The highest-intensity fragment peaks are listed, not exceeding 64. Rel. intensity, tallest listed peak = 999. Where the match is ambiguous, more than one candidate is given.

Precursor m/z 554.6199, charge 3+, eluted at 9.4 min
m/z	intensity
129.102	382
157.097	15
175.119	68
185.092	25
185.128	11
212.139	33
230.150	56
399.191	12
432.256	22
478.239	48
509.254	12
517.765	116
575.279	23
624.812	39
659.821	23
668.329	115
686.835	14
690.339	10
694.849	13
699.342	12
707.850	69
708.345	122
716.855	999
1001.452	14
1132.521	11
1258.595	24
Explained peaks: 716.855 is y12(2+), 708.345 is y12-17(2+), 517.765 is y8(2+), 668.329 is y11(2+), 707.850 is y12-18(2+), 175.119 is y1, 230.150 is b2, 478.239 is y12(3+), 624.812 is y10(2+), 212.139 is b2-18, 185.092 is int(PS), 575.279 is y9(2+), 659.821 is y11-17(2+), 432.256 is y3, 157.097 is int(PS-28), 399.191 is int(PSVD), 509.254 is y8-17(2+), 1132.521 is y9-17, 690.339 is y5
First choice: TKPSVDSTREEKER [almost certain]
Elemental formula: C67H116N22O27 | Explained intensity: 79%

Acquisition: Conditions of this sample: run type: standard. Fragmented by HCD. Sample: chemically synthesised peptides.